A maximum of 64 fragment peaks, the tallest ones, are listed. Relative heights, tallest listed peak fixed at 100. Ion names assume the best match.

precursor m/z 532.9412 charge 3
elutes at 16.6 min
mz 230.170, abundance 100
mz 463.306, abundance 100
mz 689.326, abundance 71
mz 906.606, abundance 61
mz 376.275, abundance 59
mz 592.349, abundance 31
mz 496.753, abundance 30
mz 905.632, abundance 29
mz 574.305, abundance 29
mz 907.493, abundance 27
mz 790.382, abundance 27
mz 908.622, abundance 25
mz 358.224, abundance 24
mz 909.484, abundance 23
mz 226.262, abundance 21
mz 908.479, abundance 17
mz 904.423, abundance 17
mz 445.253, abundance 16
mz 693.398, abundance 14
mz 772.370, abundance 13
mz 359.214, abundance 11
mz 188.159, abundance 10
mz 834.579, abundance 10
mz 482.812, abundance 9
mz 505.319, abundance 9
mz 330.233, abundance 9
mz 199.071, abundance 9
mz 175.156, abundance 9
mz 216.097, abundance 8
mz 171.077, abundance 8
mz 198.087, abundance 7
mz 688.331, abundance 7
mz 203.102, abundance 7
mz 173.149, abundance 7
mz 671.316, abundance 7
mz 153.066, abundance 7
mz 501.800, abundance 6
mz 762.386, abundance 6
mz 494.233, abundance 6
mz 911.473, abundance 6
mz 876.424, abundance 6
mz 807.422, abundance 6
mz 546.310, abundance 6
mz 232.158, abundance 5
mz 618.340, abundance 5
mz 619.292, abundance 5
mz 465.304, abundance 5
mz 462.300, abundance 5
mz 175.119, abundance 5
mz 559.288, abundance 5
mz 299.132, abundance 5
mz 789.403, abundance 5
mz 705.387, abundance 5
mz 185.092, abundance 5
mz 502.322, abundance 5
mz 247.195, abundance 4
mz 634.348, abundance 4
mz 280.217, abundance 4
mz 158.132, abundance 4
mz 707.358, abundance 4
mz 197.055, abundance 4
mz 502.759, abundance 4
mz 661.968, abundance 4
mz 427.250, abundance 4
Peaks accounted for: 376.275 y1 +K(+229.16), 463.306 y2 +S, 232.158 y2++, 592.349 y3 +E, 693.398 y4 +T, 908.479 y6 +TN, 358.224 b1 +(+229.16)-Q, 445.253 b2 +S, 574.305 b3 +E, 689.326 b4 +D, 790.382 b5 +T, 904.423 b6 +N, 427.250 b2-H2O, 671.316 b4-H2O, 772.370 b5-H2O, 330.233 a1, 546.310 a3, 762.386 a5, 876.424 a6, 198.087 internal TN-H2O, 216.097 internal TN, 230.170 tag ion
What it could be:
* (+229.16)-QSEDTNTESK(+229.16), 0.99
PTMs: a TMT 6/10/11-plex tag on the N-terminus and a TMT 6/10/11-plex tag on K10; Formula: C59[13C]8H111N15[15N]2O27; Monoisotopic mass: 1595.8044 Da; Bond coverage: 9 of 9; Protein: Luc7-like protein 3 (LUC7L3, O95232); Neutral mass: 1595.802 Da

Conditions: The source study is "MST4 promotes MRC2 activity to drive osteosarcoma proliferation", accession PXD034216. organism=Homo sapiens. Experimental condition: strain: SaOS-2; material: osteosarcoma cells; tmt mix: MST4 overexpression and empty vector control, three replicates each. Proteolysis was carried out with trypsin. Note that the data were acquired on Orbitrap Fusion with HCD fragmentation.